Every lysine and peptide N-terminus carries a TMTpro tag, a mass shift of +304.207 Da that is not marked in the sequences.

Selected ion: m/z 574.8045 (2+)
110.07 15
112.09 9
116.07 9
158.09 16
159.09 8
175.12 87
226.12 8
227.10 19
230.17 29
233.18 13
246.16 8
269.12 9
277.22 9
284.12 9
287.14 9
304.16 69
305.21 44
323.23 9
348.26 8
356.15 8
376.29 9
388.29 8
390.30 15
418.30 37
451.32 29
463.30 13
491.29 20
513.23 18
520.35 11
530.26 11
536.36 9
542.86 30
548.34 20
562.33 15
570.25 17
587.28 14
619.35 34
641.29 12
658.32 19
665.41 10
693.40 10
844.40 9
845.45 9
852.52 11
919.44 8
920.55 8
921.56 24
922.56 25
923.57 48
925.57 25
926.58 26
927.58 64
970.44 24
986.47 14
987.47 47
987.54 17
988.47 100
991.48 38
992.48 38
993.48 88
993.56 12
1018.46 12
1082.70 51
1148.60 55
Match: WAGPEER
Confidence: 0.98
Not ruled out: none
Chemical formula: C45[13C]7H78N12[15N]2O15 | Theoretical neutral mass: 1147.5947 Da | Mass error: -0.2 ppm | Explained intensity: 33% | Backbone bonds with an ion: 5 of 6 | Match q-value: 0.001 | Source protein: GTPase IMAP family member 1 (GIMAP1, Q8WWP7) | Order not fixed by the main ion series: P4-E5
Peak assignments:
- 112.09: immonium R-NH3
- 158.09: y1-NH3
- 159.09: immonium W
- 175.12: y1
- 226.12: int AGP
- 284.12: int GPE
- 287.14: y2-NH3
- 304.16: y2
- 305.21: cleaved tag
- 356.15: int PEE
- 463.30: a1
- 491.29: b1
- 513.23: y4-NH3
- 530.26: y4
- 562.33: b2
- 570.25: y5-NH3
- 587.28: y5
- 619.35: b3
- 641.29: y6-NH3
- 658.32: y6
- 845.45: b5
- 1148.60: p

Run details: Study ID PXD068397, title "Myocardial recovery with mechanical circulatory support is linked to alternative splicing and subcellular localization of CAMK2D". Derived from Homo sapiens. Protein cleavage by trypsin. For these measurements the instrument was Q Exactive HF-X. The software merged each recognised isotope cluster into one peak at charge 1.